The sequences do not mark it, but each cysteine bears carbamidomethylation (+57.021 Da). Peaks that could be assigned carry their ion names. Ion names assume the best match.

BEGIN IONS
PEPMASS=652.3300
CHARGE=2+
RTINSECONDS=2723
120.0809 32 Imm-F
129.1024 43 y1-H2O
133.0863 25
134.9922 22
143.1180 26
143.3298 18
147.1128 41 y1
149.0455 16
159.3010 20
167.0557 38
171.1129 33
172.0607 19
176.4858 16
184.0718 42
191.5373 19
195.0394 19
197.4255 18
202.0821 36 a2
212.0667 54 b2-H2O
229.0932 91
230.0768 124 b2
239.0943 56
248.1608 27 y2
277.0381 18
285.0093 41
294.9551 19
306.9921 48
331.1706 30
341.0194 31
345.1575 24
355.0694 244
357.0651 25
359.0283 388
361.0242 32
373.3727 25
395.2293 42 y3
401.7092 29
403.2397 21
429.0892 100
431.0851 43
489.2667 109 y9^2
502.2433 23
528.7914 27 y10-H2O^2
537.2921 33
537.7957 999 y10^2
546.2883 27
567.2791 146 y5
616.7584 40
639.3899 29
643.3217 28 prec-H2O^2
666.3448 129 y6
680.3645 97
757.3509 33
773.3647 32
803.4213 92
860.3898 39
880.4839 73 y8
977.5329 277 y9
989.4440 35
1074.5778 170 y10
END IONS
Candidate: NN(+0.98)PPTLVGDFTK, probability 0.70 / N(+0.98)NPPTLVGDFTK, probability 0.30
Localization is not certain.
From protein: Serine/threonine-protein kinase 26 (STK26, Q9P289) | Residues: 234-245 | Taxon: Homo sapiens

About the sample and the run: The sample was obtained from Homo sapiens. Protease for the digest: trypsin. Fragmented using HCD.